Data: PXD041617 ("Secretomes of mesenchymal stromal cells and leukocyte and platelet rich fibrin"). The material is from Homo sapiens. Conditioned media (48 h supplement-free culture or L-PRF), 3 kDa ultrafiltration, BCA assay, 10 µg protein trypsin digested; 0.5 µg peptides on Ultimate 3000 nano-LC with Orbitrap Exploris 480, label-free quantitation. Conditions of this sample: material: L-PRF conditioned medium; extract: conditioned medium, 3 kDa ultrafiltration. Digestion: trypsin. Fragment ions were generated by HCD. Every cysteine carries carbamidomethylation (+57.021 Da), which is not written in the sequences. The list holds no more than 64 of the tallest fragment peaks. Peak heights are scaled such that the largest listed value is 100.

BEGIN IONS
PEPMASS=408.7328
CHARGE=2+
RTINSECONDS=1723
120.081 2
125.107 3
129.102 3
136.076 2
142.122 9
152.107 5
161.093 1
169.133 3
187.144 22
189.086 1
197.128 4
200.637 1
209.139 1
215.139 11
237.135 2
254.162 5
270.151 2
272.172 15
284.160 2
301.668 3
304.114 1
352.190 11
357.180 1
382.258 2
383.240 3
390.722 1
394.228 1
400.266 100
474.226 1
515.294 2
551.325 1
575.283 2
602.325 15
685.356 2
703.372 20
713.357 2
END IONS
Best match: LTSDPRK (confidence 98%)
PTMs: none
Molecular formula: C34H61N11O12
Calculated mass: 815.4501 Da
Fragment matches:
  400.266 y3
  515.294 y4
  602.325 y5
  301.668 y5++
  703.372 y6
  352.190 y6++
  215.139 b2
  129.102 y1-H2O
  382.258 y3-H2O
  383.240 y3-NH3
  685.356 y6-H2O
  197.128 b2-H2O
  284.160 b3-H2O
  187.144 a2
  161.093 internal TS-CO
  189.086 internal TS
  254.162 internal PR
  304.114 internal TSD